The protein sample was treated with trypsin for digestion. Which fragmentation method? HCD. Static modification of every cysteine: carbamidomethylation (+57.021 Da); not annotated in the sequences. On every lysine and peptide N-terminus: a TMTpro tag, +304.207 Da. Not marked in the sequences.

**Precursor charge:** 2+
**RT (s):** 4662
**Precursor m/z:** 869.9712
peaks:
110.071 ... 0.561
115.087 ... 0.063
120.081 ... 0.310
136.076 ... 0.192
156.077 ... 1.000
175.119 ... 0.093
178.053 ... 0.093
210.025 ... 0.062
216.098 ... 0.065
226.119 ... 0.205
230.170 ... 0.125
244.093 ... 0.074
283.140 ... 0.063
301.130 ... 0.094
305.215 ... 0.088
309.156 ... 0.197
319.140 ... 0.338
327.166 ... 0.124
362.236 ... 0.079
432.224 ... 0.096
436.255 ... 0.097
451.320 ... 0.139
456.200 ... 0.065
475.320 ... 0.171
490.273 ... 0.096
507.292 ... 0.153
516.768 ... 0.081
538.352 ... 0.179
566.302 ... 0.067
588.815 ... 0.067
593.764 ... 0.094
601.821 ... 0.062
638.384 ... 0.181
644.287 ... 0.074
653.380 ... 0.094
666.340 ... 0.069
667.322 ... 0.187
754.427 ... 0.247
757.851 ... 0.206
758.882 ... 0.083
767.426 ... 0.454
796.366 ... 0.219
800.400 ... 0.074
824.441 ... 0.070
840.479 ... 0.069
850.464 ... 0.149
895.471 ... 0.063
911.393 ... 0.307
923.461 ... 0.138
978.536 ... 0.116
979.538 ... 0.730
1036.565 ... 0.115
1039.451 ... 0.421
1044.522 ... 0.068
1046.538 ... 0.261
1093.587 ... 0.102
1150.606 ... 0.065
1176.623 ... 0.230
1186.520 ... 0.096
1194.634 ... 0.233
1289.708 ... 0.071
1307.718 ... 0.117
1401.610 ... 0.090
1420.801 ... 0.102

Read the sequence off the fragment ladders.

Taking the precursor at m/z 869.9712 with its charge of 2+, we get a neutral mass of 1737.928 Da.

y series, C-terminal residue first, counted from water plus a proton (19.018):
y1 156.077: +137.059 = H
y2 319.140: +163.063 = Y
y3 432.224: +113.084 = L/I
Subtract the last y ion from the whole peptide (MH+): 1306.71 = unidentified residues

Beginning at a proton (1.007), read the b ions from the N-terminus:
b1 362.236: +361.229 = G with the terminal +304.21
b2 475.320: +113.084 = L/I
b3 638.384: +163.064 = Y
b4 767.426: +129.042 = E
b 1036.565: +269.139 = unidentified residues
b 1093.587: +57.022 = G
b 1194.634: +101.047 = T
b 1307.718: +113.084 = L/I
b 1420.801: +113.083 = L/I
From the last b ion to the whole peptide (MH+ - H2O): 300.12 = a gap that could be H + Y, or N + W

The steps fix GLYE[gap 269.139]GTLLYH, where a mass stands for residues that they leave open. L stands for leucine or isoleucine, which have the same mass.

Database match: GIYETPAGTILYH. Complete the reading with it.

269.139 = TPA (calculated 269.138)
Whole peptide: calculated 1737.926 Da, measured 1737.928.

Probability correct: 99%
Fragment annotation:
156.077 → y1
110.071 → immonium H
767.426 → b4
319.140 → y2
1194.634 → b9
1176.623 → b9-18
226.119 → int. PAG
136.076 → immonium Y
638.384 → b3
475.320 → b2
850.464 → b5-18
327.166 → int. TPAG
1307.718 → b10
1036.565 → b7
1420.801 → b11
1093.587 → b8
432.224 → y3
301.130 → y2-18
305.215 → intact tag
362.236 → b1
1289.708 → b10-18